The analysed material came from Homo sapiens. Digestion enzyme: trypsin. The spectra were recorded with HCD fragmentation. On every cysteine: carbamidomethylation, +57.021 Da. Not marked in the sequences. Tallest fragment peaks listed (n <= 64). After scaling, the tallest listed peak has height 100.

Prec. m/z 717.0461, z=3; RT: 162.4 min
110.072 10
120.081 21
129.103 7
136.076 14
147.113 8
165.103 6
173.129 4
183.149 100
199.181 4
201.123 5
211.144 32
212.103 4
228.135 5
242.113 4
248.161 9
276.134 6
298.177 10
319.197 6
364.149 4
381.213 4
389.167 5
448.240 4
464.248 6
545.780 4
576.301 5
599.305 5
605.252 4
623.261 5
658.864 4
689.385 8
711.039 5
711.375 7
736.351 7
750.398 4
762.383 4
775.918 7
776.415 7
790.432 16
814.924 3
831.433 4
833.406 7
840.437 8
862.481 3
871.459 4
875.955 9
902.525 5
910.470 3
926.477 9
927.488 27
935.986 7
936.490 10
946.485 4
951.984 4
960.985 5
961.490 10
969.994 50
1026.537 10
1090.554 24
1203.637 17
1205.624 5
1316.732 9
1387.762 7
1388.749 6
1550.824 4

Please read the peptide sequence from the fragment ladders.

The neutral mass calculated from the precursor m/z 717.0461 and charge 3+ is 2148.116 Da.

In the y series, reading runs from the C-terminus and begins at water plus a proton (19.018):
y1 147.113: +128.095 = K
y2 248.161: +101.048 = T
y3 319.197: +71.036 = A
y4 448.240: +129.043 = E
y5 576.301: +128.061 = Q
y6 689.385: +113.084 = L/I
y7 790.432: +101.047 = T
y8 927.488: +137.056 = H
y9 1090.554: +163.066 = Y
y10 1203.637: +113.083 = L/I
y11 1316.732: +113.095 = L/I
y12 1387.762: +71.030 = A
y13 1550.824: +163.062 = Y
Going from the last y ion to the whole peptide (MH+): 598.30 = a stretch of undetermined residues

Start at 1.007 (a proton) and follow the b series from the N-terminus:
b2 211.144: +210.137 = possibly L/I + P (order not shown)
b3 298.177: +87.033 = S
b(n) 599.305: +301.128 = a stretch of undetermined residues
b(n) 833.406: +234.101 = possibly A + Y, or F + S, or H + P (order not shown)
b(n) 946.485: +113.079 = L/I

These singly charged ions give only part of the sequence: [210.137]S[301.128]YALLYHTLQEATK. Each L may be isoleucine.

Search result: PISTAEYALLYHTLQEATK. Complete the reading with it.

210.137 = PI (calculated 210.137)
301.128 = TAE (calculated 301.127)
Calculated mass 2148.110 Da; observed 2148.116 Da.

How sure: near certain, 99%
Ion assignments:
147.113 y1+
248.161 y2+
319.197 y3+
448.240 y4+
576.301 y5+
689.385 y6+
790.432 y7+
927.488 y8+
464.248 y8++
1090.554 y9+
545.780 y9++
1203.637 y10+
1316.732 y11+
658.864 y11++
1387.762 y12+
1550.824 y13+
775.918 y13++
840.437 y14++
875.955 y15++
926.477 y16++
969.994 y17++
1026.537 y18++
211.144 b2+
298.177 b3+
599.305 b6+
833.406 b8+
946.485 b9+
129.103 y1-H2O+
910.470 y8-NH3+
831.433 y14-H2O++
960.985 y17-H2O++
961.490 y17-NH3++
381.213 b4-H2O+
183.149 a2+
711.039 parent-H2O+++
711.375 parent-NH3+++
173.129 int(IS-CO)
201.123 int(IS)
364.149 int(AEY)
389.167 int(STAE)
110.072 Imm-H
136.076 Imm-Y
776.415 y13++ isotope